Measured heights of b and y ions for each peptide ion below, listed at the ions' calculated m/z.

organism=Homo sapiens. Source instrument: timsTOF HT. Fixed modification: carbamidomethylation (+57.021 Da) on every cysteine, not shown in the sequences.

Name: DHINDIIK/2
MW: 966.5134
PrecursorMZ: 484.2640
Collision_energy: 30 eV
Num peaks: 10
253.09 38 b2
260.20 57 y2
366.18 71 b3
373.28 37 y3
480.22 24 b4
488.31 34 y4
595.25 100 b5
602.35 66 y5
708.33 65 b6
715.43 17 y6

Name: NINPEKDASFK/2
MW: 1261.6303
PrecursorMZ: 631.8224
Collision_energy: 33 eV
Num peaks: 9
342.18 38 b3
452.25 95 y4
567.28 83 y5
696.37 64 b6
811.39 68 b7
882.43 65 b8
921.47 100 y8
969.46 45 b9
1035.51 76 y9

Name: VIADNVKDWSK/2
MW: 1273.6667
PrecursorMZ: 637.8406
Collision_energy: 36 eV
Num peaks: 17
213.16 55 b2
234.14 19 y2
284.20 14 b3
399.22 47 b4
420.22 71 y3
513.27 20 b5
535.25 40 y4
612.34 11 b6
663.35 51 y5
762.41 30 y6
855.46 23 b8
876.46 12 y7
991.48 16 y8
1041.54 41 b9
1062.52 100 y9
1128.57 18 b10
1175.61 15 y10

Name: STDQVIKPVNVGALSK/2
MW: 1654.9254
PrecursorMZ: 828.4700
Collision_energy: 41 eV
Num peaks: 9
432.17 97 b4
475.29 46 y5
531.24 100 b5
574.36 63 y6
644.33 38 b6
884.52 70 y9
1012.61 61 y10
1125.70 51 y11
1309.71 76 b13

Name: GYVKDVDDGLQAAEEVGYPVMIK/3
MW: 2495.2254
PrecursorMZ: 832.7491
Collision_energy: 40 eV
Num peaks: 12
531.76 62 b10++
587.36 25 y5
666.83 100 b13++
750.42 54 y6
795.87 54 b15++
807.44 23 y7
906.51 28 y8
949.43 66 b9
1062.51 22 b10
1164.60 42 y10
1190.57 36 b11
1332.64 57 b13